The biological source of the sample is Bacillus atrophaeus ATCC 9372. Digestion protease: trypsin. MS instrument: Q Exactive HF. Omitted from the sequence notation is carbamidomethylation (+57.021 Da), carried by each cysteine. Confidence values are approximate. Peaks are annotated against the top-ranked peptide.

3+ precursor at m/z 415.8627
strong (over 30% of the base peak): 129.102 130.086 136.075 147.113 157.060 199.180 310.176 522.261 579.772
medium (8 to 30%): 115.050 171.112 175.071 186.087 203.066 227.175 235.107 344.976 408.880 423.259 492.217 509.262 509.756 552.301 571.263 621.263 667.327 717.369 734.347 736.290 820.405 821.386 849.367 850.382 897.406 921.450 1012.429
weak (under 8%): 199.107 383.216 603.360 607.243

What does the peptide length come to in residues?
A total of 10 residues.

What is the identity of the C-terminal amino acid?
Lysine (K).

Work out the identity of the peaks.
147.113 y1; 310.176 y2; 423.259 y3; 552.301 y4; 667.327 y5; 522.261 y8^2+; 579.772 y9^2+; 203.066 b2; 129.102 y1-H2O; 130.086 y1-NH3; 571.263 y9-NH3^2+; 175.071 a2; 492.217 int DGRY; 136.075 immonium Y

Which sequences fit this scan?
SDGRYDEIYK (prob. 0.99)